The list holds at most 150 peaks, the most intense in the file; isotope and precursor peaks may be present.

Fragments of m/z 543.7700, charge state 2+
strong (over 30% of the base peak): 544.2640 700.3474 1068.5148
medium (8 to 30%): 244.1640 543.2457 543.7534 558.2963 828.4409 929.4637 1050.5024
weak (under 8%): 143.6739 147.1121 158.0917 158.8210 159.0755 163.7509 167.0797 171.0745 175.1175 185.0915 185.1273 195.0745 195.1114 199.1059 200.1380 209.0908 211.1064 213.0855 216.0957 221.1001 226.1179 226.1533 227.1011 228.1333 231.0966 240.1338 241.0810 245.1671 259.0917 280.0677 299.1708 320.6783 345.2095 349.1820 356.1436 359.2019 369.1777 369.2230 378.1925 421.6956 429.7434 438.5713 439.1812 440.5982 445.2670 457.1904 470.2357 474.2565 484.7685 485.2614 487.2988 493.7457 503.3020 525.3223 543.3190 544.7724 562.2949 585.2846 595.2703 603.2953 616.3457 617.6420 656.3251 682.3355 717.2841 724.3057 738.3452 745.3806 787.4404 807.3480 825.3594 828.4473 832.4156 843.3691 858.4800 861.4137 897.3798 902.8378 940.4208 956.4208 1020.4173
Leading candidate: EEKPEETPK
Conf.: 0.99
Modified residues: none
Calculated monoisotopic mass: 1085.5241 Da
Bond coverage: 7 of 8
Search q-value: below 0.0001
Observed mass: 1085.525 Da
Order taken from the database: none
Labelled peaks: y1 = 147.1121, y2 = 244.1640, y3 = 345.2095, y4 = 474.2565, y5 = 603.2953, y6 = 700.3474, y7 = 828.4473, b2 = 259.0917, b7 = 843.3691, b8 = 940.4208, y2-H2O = 226.1533, y5-H2O = 585.2846, y6-H2O = 682.3355, y8-H2O++ = 470.2357, b2-H2O = 241.0810, b3-H2O = 369.1777, b5-H2O = 595.2703, b6-H2O = 724.3057, b7-H2O = 825.3594, a2 = 231.0966, int PEE = 356.1436, int PEET = 457.1904, y2 isotope = 245.1671

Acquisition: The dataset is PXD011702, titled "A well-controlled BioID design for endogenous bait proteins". Organism of origin: Homo sapiens. Experimental condition: strain: HCT116; material: cells; treatment: doxorubicin and biotin; dose: doxorubicin 1 µM; biotin 50 µM; time: 24 h; medium: McCoy's 5A with dialyzed FBS; extract: streptavidin enrichment of biotinylated proteins. Protein cleavage by trypsin. Mass spectrometer used: Q Exactive. Charge deconvolution was applied to those fragments whose charge was readable.